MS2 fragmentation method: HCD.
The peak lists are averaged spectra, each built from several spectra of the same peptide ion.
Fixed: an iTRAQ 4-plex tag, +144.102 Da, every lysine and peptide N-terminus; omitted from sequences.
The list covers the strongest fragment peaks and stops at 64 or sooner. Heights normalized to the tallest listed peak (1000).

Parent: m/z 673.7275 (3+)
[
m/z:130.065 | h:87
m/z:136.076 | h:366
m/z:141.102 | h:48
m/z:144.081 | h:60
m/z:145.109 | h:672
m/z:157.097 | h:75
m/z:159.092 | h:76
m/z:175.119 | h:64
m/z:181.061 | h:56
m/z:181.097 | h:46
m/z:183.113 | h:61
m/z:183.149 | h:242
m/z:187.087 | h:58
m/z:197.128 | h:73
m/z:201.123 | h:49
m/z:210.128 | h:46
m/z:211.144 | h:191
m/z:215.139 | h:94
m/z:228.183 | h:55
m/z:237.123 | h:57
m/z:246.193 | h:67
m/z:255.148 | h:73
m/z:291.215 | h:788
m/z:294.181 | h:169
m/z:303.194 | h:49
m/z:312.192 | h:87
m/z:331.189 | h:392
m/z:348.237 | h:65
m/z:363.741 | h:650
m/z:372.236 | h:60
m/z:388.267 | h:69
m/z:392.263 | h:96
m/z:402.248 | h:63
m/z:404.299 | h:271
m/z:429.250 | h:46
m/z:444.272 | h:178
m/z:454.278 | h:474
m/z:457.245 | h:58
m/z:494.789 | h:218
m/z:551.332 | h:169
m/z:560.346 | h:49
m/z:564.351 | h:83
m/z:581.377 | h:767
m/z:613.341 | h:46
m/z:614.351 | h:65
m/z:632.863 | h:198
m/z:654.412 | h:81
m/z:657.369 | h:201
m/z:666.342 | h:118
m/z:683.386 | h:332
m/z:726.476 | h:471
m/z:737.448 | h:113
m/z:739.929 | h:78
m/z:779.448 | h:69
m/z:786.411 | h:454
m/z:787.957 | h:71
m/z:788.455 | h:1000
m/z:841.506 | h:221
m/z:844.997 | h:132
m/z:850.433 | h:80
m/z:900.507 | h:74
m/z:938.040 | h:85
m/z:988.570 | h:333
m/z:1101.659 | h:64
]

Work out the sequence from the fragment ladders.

Charge 3+ and m/z 673.7275 put the neutral mass of the precursor at 2018.161 Da.

Here is the y series, read from the C-terminus and starting from water plus a proton (19.018):
y1 291.215: +272.197 = K(+144.10)
y2 454.278: +163.063 = Y
y3 726.476: +272.198 = K(+144.10)
y4 841.506: +115.030 = D
y5 988.570: +147.064 = F
y6 1101.659: +113.089 = L/I
Between the last y ion and the whole peptide (MH+): 917.51 = residues not identified by this step

We read the b series from the N-terminus, starting from a proton (1.007):
b1 331.189: +330.182 = W with the terminal +144.10
b2 444.272: +113.083 = L/I
b4 654.412: +210.140 = a gap that fits L/I + P (order open)

From b 654.412, y 1101.659 and the neutral mass: 264.10 = a gap that fits T + Y (order open)

Combined: WL[210.140][264.10]LFDKYK. These steps give only the mass of each gap. L is written for L/I.

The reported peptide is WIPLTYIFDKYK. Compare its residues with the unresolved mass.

210.140 Da is PL, whose residues add up to 210.137.
264.10 Da is TY, whose residues add up to 264.111.
Calculated mass 2018.161 Da; observed 2018.161 Da.

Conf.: confident, 99%
Explained peaks: Imm-Y = 136.076, whole tag = 145.109, Imm-W = 159.092, int IP-CO = 183.149, int LT-H2O = 197.128, int IP = 211.144, int LT = 215.139, y1 = 291.215, int PLT-H2O = 294.181, a1 = 303.194, int PLT = 312.192, b1 = 331.189, y3²⁺ = 363.741, b2 = 444.272, y2 = 454.278, y5²⁺ = 494.789, y6²⁺ = 551.332, y7²⁺ = 632.863, b4 = 654.412, y8²⁺ = 683.386, y3 = 726.476, b5-H2O = 737.448, y9²⁺ = 739.929, y10-H2O²⁺ = 779.448, y10²⁺ = 788.455, y4 = 841.506, y11²⁺ = 844.997, b6-H2O = 900.507, y5 = 988.570, y6 = 1101.659